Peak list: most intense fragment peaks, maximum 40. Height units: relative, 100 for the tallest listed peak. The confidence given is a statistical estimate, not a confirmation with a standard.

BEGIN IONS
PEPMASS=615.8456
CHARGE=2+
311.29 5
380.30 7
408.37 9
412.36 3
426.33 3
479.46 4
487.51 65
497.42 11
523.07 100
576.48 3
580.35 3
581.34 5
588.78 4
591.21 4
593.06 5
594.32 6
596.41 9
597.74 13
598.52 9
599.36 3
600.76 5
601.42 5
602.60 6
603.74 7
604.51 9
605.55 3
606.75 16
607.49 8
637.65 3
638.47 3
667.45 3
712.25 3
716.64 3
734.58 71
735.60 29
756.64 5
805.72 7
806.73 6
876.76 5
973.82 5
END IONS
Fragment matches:
* 412.36 = y4
* 637.65 = y6
* 734.58 = y7
* 805.72 = y8
* 876.76 = y9
* 973.82 = y10
* 487.51 = y10 2+
* 523.07 = y11 2+
* 426.33 = b5
* 497.42 = b6
* 594.32 = b7
* 716.64 = y7-H2O
* 408.37 = b5-H2O
* 479.46 = b6-H2O
* 576.48 = b7-H2O
* 606.75 = p-H2O 2+
* 735.60 = y7 iso1
Likeliest peptide: ADAPAAPPKPAPK [secure, 99%]
Molecular formula: C56H91N15O16 | Theoretical neutral mass: 1229.6768 Da | Precursor mass error: -0.1 ppm | Bond coverage: 7 of 12 | Protein: Acetyltransferase component of pyruvate dehydrogenase complex (SELMODRAFT_121442, D8RIN1) | Residues: 113-125 | Protein's organism: Selaginella moellendorffii | Observed mass: 1229.677 Da

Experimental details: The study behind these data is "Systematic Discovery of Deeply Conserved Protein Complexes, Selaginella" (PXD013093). Sample origin: Selaginella moellendorffii. Experimental condition: run type: fraction series; material: green tissue; extract: native protein extract, size exclusion chromatography; fraction: SEC fraction 05. Digested with trypsin. The measurements were made on Orbitrap Fusion Lumos. Fragment m/z values are accurate only to about 0.5.